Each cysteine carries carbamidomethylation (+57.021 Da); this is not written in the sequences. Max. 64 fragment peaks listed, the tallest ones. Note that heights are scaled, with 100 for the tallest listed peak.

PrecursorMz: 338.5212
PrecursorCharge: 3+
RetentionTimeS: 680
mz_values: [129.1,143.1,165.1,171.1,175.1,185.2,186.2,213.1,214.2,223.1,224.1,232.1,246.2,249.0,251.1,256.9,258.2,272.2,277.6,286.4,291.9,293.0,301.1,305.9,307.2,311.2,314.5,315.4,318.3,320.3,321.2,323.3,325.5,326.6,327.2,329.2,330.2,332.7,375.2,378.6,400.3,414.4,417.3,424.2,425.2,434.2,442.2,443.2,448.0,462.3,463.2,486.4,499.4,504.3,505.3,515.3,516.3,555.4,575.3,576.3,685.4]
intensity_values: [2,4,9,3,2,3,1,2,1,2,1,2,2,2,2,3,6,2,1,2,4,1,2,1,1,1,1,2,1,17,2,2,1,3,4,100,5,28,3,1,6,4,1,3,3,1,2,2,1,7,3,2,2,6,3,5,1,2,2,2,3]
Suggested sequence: RDKDGIPGR [near certain]
Modifications: none; Precursor mass error: +0.4 ppm; Share of listed intensity explained: 57%; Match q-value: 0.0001; Species: Bacillus subtilis; Residues whose order the peaks leave open: R1-D2, G5-I6
Labelled peaks: [(175.1, "y1"), (232.1, "y2"), (329.2, "y3"), (165.1, "y3 2+"), (499.4, "y5"), (272.2, "b2"), (400.3, "b3"), (515.3, "b4"), (258.2, "b4 2+"), (685.4, "b6"), (332.7, "prec-H2O 3+"), (516.3, "b4 13C")]

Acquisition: Derived from Bacillus subtilis subsp. subtilis str. 168. Sample details: strain: 168 trp+; material: cells; extract: trypsin digest; method: LTQ Orbitrap Elite, CID. The enzyme used for digestion was trypsin. Fragmented by CID. Fragment masses are of low resolution, good to about 0.5 m/z.